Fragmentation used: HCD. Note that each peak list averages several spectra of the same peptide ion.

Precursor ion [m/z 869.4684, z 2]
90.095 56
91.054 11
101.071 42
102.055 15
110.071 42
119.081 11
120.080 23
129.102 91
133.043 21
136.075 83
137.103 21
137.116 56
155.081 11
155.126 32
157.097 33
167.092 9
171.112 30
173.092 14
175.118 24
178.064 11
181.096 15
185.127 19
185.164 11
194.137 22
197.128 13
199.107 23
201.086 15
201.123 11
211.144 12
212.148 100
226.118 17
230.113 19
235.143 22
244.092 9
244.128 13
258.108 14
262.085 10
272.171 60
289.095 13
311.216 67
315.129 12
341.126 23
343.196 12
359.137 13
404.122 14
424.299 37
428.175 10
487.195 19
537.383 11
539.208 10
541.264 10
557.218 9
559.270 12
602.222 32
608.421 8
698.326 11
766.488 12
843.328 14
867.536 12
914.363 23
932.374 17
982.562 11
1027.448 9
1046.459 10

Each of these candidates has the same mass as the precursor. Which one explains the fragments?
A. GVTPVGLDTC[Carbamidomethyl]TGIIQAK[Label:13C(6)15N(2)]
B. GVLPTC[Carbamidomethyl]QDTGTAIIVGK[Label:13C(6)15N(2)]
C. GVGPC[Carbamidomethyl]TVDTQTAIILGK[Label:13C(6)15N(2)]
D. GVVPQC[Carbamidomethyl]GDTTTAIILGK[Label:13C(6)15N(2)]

B

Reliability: high
Ions assigned: Q immonium = 101.071, a2 = 129.102, C(cam) immonium = 133.043, y1-H2O = 137.116, y1 = 155.126, b2 = 157.097, y2-H2O = 194.137, y2 = 212.148, int GTA = 230.113, y3 = 311.216, int PTC[Carbamidomethyl]-H2O = 341.126, int GTAI = 343.196, int PTC[Carbamidomethyl] = 359.137, int C[Carbamidomethyl]QD = 404.122, y4 = 424.299, int PTC[Carbamidomethyl]Q = 487.195, y5 = 537.383, int PTC[Carbamidomethyl]QD = 602.222, y6 = 608.421, y8 = 766.488, y9 = 867.536, y10 = 982.562